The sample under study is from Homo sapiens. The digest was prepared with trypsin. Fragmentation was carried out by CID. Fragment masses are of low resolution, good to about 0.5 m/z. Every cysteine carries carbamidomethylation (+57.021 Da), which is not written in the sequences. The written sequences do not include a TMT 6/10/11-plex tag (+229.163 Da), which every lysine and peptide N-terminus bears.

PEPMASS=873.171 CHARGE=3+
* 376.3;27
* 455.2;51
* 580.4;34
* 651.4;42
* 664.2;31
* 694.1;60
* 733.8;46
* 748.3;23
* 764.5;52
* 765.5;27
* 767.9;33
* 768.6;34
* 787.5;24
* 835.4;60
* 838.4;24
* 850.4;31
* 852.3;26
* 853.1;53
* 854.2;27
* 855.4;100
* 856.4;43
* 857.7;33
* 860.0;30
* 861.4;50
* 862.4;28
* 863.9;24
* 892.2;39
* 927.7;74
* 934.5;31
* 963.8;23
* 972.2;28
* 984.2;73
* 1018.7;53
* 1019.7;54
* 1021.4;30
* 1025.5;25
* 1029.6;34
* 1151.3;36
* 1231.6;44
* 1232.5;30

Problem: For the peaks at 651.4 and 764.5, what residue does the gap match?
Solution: The step is 113.1; leucine or isoleucine (L/I) has residue mass 113.1 and matches it.

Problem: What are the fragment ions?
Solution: 376.3 -> y1 | 580.4 -> y3 | 651.4 -> y4 | 764.5 -> y5 | 835.4 -> y6 | 1029.6 -> y8 | 694.1 -> y11^2+ | 1151.3 -> y19^2+ | 767.9 -> y19^3+ | 787.5 -> b5 | 934.5 -> b6 | 1021.4 -> b7 | 1231.6 -> b9 | 892.2 -> b14^2+ | 927.7 -> b15^2+ | 984.2 -> b16^2+ | 1019.7 -> b17^2+ | 963.8 -> y16-18^2+ | 765.5 -> y5 iso1 | 1232.5 -> b9 iso1

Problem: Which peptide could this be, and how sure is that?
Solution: SPPYIFSPIPFLGHAIAFGK
Estimated probability: 99%
Lower-ranked matches: n/a